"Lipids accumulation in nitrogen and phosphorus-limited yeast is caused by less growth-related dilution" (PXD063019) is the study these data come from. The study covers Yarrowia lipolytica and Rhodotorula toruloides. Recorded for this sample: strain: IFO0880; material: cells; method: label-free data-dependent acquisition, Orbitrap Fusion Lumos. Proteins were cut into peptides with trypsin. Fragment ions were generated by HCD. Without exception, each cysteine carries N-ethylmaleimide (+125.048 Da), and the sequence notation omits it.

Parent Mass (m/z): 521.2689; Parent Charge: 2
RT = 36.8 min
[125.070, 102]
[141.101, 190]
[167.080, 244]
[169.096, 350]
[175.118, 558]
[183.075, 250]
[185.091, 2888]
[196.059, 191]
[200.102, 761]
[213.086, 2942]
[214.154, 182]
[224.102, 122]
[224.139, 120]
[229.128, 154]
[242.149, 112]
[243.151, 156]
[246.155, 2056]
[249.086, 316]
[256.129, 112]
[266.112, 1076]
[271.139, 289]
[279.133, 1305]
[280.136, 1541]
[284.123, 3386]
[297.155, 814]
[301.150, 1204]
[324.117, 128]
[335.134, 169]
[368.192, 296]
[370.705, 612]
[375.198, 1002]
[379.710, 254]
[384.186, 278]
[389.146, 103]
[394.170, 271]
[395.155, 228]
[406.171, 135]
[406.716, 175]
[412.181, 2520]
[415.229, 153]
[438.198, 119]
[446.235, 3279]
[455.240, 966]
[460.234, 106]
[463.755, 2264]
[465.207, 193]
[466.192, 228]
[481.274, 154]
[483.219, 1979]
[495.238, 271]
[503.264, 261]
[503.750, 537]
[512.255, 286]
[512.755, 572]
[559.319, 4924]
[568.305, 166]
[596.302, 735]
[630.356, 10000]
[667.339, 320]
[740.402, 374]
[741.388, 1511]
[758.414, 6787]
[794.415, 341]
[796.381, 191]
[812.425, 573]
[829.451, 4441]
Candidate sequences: {"DPAQALAEAR": "99%"}
Chemical formula: C43H72N14O16; Calculated monoisotopic mass: 1040.5251 Da; Error: -1.8 ppm; Explained intensity: 88%; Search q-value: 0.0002; Residues the ladder does not order: none
Ion assignments: y1 (175.118); y2 (246.155); y3 (375.198); y4 (446.235); y5 (559.319); y6 (630.356); y7 (758.414); y7^2 (379.710); y8 (829.451); y8^2 (415.229); y9^2 (463.755); b2 (213.086); b3 (284.123); b4 (412.181); b5 (483.219); b6 (596.302); b7 (667.339); b8 (796.381); y2-NH3 (229.128); y7-H2O (740.402); y7-NH3 (741.388); y7-H2O^2 (370.705); y8-NH3 (812.425); y8-NH3^2 (406.716); y9-NH3^2 (455.240); b3-H2O (266.112); b4-H2O (394.170); b4-NH3 (395.155); b5-H2O (465.207); b5-NH3 (466.192); a2 (185.091); a3 (256.129); a4 (384.186); a6 (568.305); precursor-NH3^2 (512.755); PA-CO internal (141.101); PA internal (169.096); AQ internal (200.102); AQA internal (271.139); PAQ internal (297.155); PAQA internal (368.192); PAQAL internal (481.274)